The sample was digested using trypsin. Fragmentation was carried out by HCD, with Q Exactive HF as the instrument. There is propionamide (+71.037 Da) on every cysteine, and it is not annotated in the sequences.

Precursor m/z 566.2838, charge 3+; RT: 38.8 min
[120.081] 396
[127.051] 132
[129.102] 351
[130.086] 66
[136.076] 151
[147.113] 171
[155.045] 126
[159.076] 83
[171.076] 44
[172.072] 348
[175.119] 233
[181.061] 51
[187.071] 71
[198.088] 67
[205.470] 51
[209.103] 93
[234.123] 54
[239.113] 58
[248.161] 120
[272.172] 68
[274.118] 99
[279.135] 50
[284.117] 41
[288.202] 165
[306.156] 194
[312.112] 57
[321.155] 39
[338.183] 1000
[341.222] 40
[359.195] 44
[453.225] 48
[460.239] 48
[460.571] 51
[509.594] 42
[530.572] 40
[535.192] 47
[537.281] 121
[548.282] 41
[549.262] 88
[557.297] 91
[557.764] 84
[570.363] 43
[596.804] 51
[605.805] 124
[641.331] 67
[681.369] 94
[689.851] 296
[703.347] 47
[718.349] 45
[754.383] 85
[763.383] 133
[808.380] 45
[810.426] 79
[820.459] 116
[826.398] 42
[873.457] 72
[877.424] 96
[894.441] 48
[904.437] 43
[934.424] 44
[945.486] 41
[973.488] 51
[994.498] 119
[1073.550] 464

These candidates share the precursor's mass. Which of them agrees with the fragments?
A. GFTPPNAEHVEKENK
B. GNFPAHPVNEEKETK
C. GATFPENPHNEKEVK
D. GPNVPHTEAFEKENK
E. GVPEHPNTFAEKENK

Candidate B. Per candidate, the matched b and y ions number 1 for A, 10 for B, 1 for C, 3 for D and 1 for E.

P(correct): 99%
Ion assignments: 147.113: y1; 248.161: y2; 763.383: y6; 877.424: y7; 1073.550: y9; 537.281: y9^2; 605.805: y10^2; 641.331: y11^2; 689.851: y12^2; 460.239: y12^3; 172.072: b2; 129.102: y1-18; 130.086: y1-17; 359.195: y3-18; 596.804: y10-18^2; 754.383: y13-18^2; 155.045: b2-17; 306.156: int. PAH; 453.225: int. FPAH; 120.081: immonium F; 460.571: y12^3 iso1